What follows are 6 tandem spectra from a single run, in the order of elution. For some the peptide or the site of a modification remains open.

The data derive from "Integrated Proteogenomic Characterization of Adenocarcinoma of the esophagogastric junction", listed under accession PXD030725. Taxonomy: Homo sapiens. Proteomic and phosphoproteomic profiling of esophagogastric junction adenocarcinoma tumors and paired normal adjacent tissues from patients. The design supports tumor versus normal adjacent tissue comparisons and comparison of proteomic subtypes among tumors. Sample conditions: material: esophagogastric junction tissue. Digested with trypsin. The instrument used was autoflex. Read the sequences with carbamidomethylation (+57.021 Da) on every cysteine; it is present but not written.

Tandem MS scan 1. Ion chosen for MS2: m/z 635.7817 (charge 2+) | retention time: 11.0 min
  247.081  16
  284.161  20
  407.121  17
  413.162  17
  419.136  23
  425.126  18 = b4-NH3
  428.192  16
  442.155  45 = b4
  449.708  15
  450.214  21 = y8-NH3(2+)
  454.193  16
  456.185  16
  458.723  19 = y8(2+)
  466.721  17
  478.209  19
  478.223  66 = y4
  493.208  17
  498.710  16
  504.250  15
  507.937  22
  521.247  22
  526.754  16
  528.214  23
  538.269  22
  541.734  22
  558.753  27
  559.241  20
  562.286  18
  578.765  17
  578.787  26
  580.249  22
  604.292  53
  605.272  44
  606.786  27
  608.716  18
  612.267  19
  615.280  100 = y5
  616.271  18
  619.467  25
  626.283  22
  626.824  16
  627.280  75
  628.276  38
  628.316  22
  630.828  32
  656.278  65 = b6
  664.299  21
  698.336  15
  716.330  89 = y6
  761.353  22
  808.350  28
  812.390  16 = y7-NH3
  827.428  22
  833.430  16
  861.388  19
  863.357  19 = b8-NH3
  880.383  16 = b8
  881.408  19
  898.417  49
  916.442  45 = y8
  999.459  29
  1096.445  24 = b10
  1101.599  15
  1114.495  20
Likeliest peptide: (-18.01)-ENESLTHSTDR
Confidence: likely

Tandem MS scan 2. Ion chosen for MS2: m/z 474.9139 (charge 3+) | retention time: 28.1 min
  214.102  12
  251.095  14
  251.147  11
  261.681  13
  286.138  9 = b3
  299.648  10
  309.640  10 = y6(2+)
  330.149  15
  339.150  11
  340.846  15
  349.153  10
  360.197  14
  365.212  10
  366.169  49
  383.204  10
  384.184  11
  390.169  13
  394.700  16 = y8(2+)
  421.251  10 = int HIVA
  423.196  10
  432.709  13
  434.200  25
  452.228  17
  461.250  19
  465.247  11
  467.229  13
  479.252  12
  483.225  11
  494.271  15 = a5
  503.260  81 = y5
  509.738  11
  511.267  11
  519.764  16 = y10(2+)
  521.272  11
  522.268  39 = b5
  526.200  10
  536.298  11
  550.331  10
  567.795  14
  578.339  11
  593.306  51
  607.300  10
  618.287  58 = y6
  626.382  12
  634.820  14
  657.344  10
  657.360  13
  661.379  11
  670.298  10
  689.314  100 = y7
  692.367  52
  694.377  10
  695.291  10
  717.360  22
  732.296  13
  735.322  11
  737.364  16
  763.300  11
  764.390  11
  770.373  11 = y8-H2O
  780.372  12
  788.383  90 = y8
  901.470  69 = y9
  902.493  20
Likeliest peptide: GVEVHIVADAT(-18.01)SSR
Confidence: long shot
Alternatives: GVEVHIVADATS(-18.01)SR (long shot); GVEVHIVADATSS(-18.01)R (long shot)
The peaks do not settle the modification site.
Source protein: Isochorismatase domain-containing protein 1 (ISOC1, Q96CN7)

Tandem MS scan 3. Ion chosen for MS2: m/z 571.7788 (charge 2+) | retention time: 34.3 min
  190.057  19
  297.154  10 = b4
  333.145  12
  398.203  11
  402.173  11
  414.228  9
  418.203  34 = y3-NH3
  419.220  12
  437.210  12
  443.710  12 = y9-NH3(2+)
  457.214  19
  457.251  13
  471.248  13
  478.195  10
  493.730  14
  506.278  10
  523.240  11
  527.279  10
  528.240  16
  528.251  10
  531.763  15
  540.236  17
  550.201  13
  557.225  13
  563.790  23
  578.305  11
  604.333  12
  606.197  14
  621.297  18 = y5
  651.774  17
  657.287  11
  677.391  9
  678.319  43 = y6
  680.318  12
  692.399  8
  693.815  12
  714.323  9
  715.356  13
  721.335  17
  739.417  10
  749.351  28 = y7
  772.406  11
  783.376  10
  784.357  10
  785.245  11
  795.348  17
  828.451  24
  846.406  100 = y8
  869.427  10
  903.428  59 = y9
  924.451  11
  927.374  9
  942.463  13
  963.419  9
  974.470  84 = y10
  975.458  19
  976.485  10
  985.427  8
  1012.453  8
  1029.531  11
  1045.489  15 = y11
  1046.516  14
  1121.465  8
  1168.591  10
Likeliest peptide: PAAGPAGGEPYR
Confidence: near certain
Chemical formula: C50H75N15O16 | Intensity explained: 38% | Source protein: Nibrin (NBN, O60934) | Cleavage: one end was not made by the enzyme | Residues whose order the peaks leave open: G8-R12

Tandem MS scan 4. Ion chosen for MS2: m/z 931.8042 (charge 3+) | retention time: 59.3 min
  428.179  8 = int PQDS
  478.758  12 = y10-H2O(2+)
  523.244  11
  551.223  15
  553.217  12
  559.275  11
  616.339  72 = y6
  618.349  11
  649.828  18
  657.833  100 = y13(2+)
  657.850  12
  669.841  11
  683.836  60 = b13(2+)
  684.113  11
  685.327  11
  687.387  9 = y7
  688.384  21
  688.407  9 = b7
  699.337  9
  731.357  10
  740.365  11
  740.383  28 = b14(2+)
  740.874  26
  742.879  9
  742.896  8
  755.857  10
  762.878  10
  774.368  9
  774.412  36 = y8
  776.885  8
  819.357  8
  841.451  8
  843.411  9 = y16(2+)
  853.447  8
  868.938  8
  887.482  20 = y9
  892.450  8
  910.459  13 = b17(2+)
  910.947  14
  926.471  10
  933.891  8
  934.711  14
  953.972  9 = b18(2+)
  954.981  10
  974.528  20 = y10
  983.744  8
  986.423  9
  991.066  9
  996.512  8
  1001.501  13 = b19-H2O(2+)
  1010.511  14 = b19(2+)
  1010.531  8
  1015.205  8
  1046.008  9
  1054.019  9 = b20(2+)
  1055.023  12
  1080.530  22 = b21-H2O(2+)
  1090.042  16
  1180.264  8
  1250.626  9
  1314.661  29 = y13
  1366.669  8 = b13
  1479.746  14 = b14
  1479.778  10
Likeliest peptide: PVLAAHVFSGEEELPQDSLSAPSVASR
Confidence: very likely
Chemical formula: C122H193N33O42 | Intensity explained: 53% | Source protein: Equilibrative nucleoside transporter 3 (SLC29A3, Q9BZD2) | Residues whose order the peaks leave open: P1-V7, F8-E11, P15-D17, P22-R27

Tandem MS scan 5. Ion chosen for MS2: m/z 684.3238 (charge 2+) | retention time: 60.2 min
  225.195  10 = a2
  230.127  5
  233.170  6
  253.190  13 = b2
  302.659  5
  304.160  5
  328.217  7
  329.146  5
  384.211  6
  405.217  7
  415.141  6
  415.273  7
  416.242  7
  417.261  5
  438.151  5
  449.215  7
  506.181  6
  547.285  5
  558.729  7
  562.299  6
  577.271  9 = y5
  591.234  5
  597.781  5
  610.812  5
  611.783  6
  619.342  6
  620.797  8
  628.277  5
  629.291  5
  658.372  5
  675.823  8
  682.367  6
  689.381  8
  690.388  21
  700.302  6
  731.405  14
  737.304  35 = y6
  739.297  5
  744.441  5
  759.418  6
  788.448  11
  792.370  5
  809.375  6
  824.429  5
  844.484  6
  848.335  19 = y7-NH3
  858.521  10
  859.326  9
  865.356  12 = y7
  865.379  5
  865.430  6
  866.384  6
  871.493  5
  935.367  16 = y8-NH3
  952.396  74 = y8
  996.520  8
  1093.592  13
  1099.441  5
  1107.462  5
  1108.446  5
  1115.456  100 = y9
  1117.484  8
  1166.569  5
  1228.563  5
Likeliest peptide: (+26.02)-ILYSQCGDVMR
Confidence: likely

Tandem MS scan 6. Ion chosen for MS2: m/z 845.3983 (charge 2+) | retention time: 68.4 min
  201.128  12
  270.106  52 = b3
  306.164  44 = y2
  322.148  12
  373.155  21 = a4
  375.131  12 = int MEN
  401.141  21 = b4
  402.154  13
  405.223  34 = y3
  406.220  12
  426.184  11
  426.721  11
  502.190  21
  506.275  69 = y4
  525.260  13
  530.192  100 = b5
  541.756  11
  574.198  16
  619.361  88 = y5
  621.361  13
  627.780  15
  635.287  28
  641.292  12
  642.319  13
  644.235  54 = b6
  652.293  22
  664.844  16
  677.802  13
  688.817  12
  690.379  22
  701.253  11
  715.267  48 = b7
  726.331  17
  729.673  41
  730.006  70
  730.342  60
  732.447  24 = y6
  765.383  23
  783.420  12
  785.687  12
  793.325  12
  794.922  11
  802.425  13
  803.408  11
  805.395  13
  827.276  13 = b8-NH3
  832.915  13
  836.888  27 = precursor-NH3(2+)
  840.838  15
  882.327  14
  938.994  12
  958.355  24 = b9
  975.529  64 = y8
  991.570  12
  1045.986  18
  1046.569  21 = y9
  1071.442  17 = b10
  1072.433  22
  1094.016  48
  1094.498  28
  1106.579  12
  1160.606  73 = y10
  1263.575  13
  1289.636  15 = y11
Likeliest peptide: (+26.02)-AGDMENAENILTVMR
Confidence: very likely
Intensity explained: 50% | Source protein: Leucine-rich PPR motif-containing protein, mitochondrial (LRPPRC, P42704) | Residues whose order the peaks leave open: A1-D3, E8-N9, M14-R15